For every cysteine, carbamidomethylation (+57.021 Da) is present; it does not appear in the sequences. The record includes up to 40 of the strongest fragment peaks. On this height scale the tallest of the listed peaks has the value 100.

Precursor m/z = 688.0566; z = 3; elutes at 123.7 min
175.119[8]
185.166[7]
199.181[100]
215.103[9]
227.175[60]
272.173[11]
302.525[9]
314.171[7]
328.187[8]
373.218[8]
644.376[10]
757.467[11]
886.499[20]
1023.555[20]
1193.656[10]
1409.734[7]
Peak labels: 175.119 is y1; 199.181 is a2; 215.103 is int. VD; 227.175 is b2; 272.173 is y2; 314.171 is y6-NH3++; 328.187 is int. LVD; 373.218 is y3; 644.376 is y6; 757.467 is y7; 886.499 is y8; 1023.555 is y9; 1193.656 is y11; 1409.734 is y13
Putative IDs:
* LLVDVLSEGLHELGTLTPR (prob. 99%)
Modifications: none; Monoisotopic mass: 2061.1470 Da; Matched intensity: 95%; Bonds covered: 10 of 18; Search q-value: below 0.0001; Measured neutral mass: 2061.148 Da; Order not shown by the fragments: V3-L6, S7-E8, G9-L10, G14-L16

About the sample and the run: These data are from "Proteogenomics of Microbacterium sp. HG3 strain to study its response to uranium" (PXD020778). Organism(s): Microbacterium sp. The sample: strain: HG3. Peptides were generated by digestion with trypsin. The peptides were measured on Q Exactive HF.